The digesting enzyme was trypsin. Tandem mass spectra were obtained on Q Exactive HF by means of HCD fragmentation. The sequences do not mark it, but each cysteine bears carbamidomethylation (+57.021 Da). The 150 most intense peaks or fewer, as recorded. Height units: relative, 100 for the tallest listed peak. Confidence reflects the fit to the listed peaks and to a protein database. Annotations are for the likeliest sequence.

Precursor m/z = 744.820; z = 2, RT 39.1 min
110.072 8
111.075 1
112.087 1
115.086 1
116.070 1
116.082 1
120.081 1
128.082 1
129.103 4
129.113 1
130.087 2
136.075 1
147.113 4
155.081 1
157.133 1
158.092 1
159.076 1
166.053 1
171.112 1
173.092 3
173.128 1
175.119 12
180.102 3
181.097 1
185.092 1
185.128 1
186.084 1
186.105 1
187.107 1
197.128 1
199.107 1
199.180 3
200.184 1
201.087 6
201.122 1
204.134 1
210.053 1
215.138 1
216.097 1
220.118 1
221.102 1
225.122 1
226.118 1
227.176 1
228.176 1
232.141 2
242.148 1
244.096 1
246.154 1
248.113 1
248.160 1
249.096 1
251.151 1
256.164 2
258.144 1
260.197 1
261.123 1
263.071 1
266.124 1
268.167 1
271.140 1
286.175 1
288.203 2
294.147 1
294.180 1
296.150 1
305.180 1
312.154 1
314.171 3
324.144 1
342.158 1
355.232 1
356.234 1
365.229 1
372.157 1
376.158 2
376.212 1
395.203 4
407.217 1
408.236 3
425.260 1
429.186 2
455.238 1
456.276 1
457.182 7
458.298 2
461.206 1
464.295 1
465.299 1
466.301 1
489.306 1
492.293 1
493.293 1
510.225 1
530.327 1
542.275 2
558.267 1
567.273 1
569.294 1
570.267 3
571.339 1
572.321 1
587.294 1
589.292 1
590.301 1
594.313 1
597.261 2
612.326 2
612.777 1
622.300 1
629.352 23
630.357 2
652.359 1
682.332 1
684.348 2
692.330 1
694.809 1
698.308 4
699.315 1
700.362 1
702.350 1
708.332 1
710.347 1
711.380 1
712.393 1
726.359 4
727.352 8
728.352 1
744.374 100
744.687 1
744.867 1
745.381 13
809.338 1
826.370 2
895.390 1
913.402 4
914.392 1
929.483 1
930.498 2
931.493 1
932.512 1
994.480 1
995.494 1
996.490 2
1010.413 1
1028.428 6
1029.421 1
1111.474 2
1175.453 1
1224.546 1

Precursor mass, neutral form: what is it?
1487.625 Da, which is the difference m/z − 1.00728 multiplied by 2.

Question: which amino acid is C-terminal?
Arginine, R.

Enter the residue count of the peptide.
A total of 13 residues.

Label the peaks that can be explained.
- 175.119: y1 +R
- 232.141: y2 +G
- 395.203: y3 +Y
- 510.225: y4 +D
- 597.261: y5 +S
- 698.308: y6 +T
- 826.370: y7 +Q
- 913.402: y8 +S
- 1028.428: y9 +D
- 1175.453: y10 +M(ox)
- 201.087: b2 +AE
- 314.171: b3 +L
- 461.206: b4 +M(ox)
- 158.092: y1-NH3
- 809.338: y7-NH3
- 895.390: y8-H2O
- 1010.413: y9-H2O
- 1224.546: y11-CH4SO
- 173.092: a2
- 286.175: a3
- 112.087: Imm-R-NH3
- 129.113: Imm-R
- 136.075: Imm-Y
- 699.315: y6 isotope

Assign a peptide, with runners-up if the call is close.
- AELM(ox)DSQTSDYGR: confident

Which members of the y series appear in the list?
y1, y2, y3, y4, y5, y6, y7, y8, y9 and y10.

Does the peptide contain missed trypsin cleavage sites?
No missed sites.

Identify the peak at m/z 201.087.
m/z 201.087 is labelled b2, which refers to the first 2 residues (AE), charge 1+.